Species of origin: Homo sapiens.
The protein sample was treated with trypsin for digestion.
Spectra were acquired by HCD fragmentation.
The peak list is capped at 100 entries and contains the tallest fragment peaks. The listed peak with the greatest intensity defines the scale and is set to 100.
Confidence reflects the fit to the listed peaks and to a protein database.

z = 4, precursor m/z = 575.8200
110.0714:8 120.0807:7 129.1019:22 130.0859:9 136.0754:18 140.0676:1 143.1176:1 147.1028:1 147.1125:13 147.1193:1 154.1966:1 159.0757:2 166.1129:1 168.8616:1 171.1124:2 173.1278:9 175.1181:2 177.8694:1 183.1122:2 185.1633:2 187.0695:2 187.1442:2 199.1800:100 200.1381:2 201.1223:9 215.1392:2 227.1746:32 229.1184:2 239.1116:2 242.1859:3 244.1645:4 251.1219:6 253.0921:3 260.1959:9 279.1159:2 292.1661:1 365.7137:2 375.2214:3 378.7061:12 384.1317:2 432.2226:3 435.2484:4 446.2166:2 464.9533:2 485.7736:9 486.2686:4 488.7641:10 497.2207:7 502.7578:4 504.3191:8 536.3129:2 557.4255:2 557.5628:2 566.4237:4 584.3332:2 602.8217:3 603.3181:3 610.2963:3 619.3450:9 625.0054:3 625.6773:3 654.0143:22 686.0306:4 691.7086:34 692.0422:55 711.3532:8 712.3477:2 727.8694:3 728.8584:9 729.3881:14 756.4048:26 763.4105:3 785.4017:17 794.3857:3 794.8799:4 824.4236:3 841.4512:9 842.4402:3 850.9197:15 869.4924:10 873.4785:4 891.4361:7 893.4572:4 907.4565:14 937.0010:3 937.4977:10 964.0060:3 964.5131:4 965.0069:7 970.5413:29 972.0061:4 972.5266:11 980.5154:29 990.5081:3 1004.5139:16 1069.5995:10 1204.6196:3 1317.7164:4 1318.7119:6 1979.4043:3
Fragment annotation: {"y1+": 147.11, "y2+": 260.20, "y3++": 187.14, "y4+": 504.32, "y5+": 619.35, "y6+": 756.40, "y6++": 378.71, "y7+": 869.49, "y7++": 435.25, "y8+": 970.54, "y8++": 485.77, "y9+": 1069.60, "y15++": 937.00, "y15+++": 625.01, "y16++": 980.52, "y16+++": 654.01, "y17+++": 691.71, "b2+": 227.17, "b16++": 964.01, "y1-H2O+": 129.10, "y1-NH3+": 130.09, "y2-H2O+": 242.19, "y16-NH3++": 972.01, "a2+": 199.18, "int. IS-CO": 173.13, "int. IS-H2O": 183.11, "int. IS": 201.12, "int. TL": 215.14, "int. HD": 253.09, "int. HDM": 384.13, "int. SELR": 486.27, "immonium H": 110.07, "immonium Y": 136.08, "y17+++ 13C": 692.04, "y15++ 13C": 937.50, "b16++ 13C": 964.51, "b16++ 13C2": 965.01}
Peptide: LIISELRNQYVTLHDMILK as its M+1 isotope (confidence 0.55); or LIISELRN[Deamidated]QYVTLHDMILK (confidence 0.20); or LIISELRNQ[Deamidated]YVTLHDMILK (confidence 0.15)
From protein: Proteasome activator complex subunit 3 (PSME3, P61289) | Position in protein: 219-237 | Species: Homo sapiens | Precursor neutral mass: 2299.251 Da (M+1 peak)